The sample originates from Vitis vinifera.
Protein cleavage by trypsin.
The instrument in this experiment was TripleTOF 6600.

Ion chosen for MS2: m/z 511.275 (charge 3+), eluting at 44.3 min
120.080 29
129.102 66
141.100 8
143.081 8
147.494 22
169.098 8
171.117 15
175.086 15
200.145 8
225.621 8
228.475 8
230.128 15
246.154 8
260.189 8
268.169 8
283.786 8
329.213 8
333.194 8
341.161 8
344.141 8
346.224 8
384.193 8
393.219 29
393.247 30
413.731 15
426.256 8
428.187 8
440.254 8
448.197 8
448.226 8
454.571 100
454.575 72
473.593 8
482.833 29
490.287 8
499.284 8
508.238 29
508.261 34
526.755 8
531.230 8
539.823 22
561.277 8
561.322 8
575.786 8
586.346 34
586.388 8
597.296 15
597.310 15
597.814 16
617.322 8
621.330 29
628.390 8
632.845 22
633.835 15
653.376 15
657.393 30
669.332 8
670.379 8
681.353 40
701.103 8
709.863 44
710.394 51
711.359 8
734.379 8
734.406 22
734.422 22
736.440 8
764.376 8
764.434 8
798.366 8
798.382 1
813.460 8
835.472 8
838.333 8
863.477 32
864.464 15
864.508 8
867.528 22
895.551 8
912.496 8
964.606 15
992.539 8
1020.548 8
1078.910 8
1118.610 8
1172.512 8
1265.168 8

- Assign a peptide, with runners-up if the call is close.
  LGPADSKELLDFAR
Probability: 99%
Alternative assignments: none found

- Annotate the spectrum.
  246.154: y2 +AR
393.219: y3 +F
508.261: y4 +D
621.330: y5 +L
734.422: y6 +L
863.477: y7 +E
597.310: y10++ +DSK
632.845: y11++ +A
681.353: y12++ +P
454.571: y12+++
709.863: y13++ +G
171.117: b2 +LG
268.169: b3 +P
669.332: b7
798.382: b8 +E
561.277: b11-H2O++
120.080: immonium F
597.814: y10++ isotope